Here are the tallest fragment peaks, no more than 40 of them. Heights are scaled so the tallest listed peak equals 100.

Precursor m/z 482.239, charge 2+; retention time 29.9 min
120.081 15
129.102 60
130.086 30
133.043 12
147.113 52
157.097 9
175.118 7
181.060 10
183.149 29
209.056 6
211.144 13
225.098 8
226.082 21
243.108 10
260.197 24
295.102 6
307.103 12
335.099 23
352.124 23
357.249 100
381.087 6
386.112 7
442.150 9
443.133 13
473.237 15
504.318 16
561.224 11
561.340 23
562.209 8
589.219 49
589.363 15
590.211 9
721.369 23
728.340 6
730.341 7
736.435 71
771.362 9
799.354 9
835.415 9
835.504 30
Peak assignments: imm(F) at 120.08, y1-H2O at 129.10, y1-NH3 at 130.09, imm(C(cam)) at 133.04, y1 at 147.11, internal PL-CO at 183.15, internal PL at 211.14, b2-H2O at 225.10, b2-NH3 at 226.08, b2 at 243.11, y2 at 260.20, y3 at 357.25, b3-NH3 at 386.11, b4-H2O at 442.15, b4-NH3 at 443.13, p-H2O²⁺ at 473.24, y4 at 504.32, y5 at 561.34, b5-H2O at 589.22, y6 at 721.37, b7-H2O at 799.35, y7 at 835.42
Candidate peptides:
- QNC[+57.0215]GFPLK	99%
Mods: carbamidomethylation on C3
Molecular formula: C42H66N12O12S
Theoretical neutral mass: 962.4644 Da
Matched intensity: 67%
Order not shown by the fragments: none

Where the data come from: The proteins underwent trypsin digestion. The instrument in this experiment was Orbitrap Fusion.